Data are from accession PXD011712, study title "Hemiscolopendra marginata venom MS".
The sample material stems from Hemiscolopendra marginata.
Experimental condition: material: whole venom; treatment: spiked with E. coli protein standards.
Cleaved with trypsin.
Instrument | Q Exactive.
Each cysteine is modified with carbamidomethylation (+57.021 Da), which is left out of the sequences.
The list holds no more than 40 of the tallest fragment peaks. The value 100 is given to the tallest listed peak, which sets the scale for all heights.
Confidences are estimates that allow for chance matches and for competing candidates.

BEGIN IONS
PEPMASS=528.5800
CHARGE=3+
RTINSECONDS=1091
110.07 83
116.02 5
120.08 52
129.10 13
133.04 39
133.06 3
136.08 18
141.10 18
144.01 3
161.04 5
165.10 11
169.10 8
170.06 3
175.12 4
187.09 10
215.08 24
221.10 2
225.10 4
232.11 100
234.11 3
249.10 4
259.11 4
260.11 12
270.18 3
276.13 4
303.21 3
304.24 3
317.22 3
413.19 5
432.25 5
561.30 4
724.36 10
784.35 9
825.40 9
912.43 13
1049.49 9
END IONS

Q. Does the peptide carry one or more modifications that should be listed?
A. No modification to report.

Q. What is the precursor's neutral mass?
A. 1582.718 Da, which is the difference m/z − 1.00728 multiplied by 3.

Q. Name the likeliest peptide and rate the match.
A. CVFQHSTYEERK
Estimated confidence: very high

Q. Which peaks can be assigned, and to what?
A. imm. H at 110.07, imm. F at 120.08, y1-H2O at 129.10, a1 at 133.04, imm. Y at 136.08, HS internal at 225.10, a2 at 232.11, b2 at 260.11, FQ internal at 276.13, y2 at 303.21, y3 at 432.25, y4 at 561.30, y5 at 724.36, y6 at 825.40, y7 at 912.43, y8 at 1049.49

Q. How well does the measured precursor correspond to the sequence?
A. Calculated m/z: 528.5806; error: -1.0 ppm.

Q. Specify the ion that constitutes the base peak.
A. m/z 232.11, ion a2, the first 2 residues (CV), charge 1+, minus CO.

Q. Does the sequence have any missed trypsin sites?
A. Yes, 1; the enzyme did not cut after R11.

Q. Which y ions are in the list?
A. y2, y3, y4, y5, y6, y7 and y8.